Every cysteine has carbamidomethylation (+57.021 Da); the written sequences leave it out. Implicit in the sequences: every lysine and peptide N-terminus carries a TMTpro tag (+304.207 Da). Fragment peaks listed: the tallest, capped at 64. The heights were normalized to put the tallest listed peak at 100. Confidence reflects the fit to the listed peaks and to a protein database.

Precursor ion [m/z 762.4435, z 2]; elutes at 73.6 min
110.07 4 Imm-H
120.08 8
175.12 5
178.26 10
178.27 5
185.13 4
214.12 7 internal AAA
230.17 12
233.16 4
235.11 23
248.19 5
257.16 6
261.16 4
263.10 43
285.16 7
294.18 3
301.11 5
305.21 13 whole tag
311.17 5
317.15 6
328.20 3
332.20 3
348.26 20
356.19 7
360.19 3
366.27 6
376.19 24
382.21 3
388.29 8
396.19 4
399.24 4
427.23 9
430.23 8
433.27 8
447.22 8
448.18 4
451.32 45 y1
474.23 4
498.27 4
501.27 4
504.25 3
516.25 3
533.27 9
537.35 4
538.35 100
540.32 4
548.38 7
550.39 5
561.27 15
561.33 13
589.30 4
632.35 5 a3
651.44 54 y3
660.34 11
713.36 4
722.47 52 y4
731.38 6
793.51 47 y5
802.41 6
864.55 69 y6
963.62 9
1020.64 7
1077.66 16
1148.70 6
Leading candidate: M[+15.9949]AHAAASIK (confidence 90%)
Modifications: oxidation on M1; Share of listed intensity explained: 36%; Cleavages seen: 5 of 8; Species: Mus musculus; Residues the ladder does not order: M1-H3, S7-I8

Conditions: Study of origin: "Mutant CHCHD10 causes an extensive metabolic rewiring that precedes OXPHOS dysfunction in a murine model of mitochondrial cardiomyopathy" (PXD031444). Sample source (organism): Mus musculus. Experimental condition: material: heart. Protein digestion was performed with trypsin. Setup: Orbitrap Fusion Lumos, HCD.